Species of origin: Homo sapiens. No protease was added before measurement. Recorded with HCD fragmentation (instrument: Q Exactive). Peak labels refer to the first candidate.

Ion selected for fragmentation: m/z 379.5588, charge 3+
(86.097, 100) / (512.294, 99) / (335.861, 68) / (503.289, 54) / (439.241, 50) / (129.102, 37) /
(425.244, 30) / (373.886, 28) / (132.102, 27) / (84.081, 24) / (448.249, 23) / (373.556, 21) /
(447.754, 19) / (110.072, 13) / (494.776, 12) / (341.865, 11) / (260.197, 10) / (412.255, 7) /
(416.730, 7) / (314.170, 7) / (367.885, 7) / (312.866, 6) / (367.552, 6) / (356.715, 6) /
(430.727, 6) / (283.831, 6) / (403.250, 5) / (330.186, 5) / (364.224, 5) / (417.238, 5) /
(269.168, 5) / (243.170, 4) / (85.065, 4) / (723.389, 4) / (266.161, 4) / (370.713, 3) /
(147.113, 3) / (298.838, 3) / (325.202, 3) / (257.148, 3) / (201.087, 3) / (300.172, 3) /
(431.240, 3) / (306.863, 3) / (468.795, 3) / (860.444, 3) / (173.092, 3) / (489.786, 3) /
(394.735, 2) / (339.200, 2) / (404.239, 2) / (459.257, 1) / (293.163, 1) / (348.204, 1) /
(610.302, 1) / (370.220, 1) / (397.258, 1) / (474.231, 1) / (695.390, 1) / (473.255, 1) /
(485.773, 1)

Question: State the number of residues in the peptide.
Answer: Number of residues: 9.

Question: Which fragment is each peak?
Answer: K-NH3 immonium = 84.081 | L/I immonium = 86.097 | H immonium = 110.072 | y1 = 132.102 | a2 = 173.092 | b2 = 201.087 | y2-NH3 = 243.170 | b4++ = 257.148 | y2 = 260.197 | int(HK) = 266.161 | y7+++ = 312.866 | b5++ = 314.170 | b6++ = 370.713 | precursor-H2O+++ = 373.556 | precursor-NH3+++ = 373.886 | y3 = 397.258 | b7-NH3++ = 430.727 | b7++ = 439.241 | y7++ = 468.795 | b8-NH3++ = 494.776 | b8++ = 503.289 | b5-NH3 = 610.302 | b6-NH3 = 723.389 | b7-NH3 = 860.444

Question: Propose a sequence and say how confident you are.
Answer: {"AERRNIHKL": "99%"}